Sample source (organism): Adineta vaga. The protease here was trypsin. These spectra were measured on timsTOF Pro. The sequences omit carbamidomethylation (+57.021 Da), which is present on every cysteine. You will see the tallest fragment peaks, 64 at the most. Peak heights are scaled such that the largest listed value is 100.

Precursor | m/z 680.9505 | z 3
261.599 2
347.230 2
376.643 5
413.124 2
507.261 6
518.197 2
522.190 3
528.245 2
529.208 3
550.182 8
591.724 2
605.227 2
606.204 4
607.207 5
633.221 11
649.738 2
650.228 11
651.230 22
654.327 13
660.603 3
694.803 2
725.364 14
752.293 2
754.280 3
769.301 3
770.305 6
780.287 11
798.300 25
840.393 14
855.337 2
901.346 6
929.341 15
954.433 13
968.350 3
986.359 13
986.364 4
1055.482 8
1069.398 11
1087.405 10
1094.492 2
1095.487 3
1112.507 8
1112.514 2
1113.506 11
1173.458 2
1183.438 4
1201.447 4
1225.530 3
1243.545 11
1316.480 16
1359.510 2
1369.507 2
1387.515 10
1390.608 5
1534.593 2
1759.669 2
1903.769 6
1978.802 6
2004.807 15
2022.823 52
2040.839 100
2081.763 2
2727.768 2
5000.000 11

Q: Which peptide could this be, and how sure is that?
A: HCDHTFMGTNDAFCTVK [0.99]

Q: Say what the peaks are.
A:
ion	m/z
prec+	2040.839
b6+	798.300
b5+	651.230
b11+	1316.480
b7+	929.341
y7+	840.393
y6+	725.364
y8+	954.433
y5+	654.327
b8+	986.359
b6-H2O+	780.287
b9-H2O+	1069.398
y10+ isotope	1113.506
b5-H2O+	633.221
b11-NH3++	650.228
y11+	1243.545
b12+	1387.515
b9+	1087.405
y10+	1112.507
b4+	550.182
y9+	1055.482
y16+	1903.769
a7+	901.346
y4+	507.261
a6+	770.305
y12+	1390.608
b10+	1201.447
b10-H2O+	1183.438
a4+	522.190
y11-H2O+	1225.530
b8-H2O+	968.350
y10-NH3+	1095.487
b13+	1534.593
b3+	413.124
y9++	528.245
y10-H2O+	1094.492
y3+	347.230
b11-H2O++	649.738
a10+	1173.458
b12-H2O+	1369.507

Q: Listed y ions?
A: y3, y4, y5, y6, y7, y8, y9, y10, y11, y12 and y16.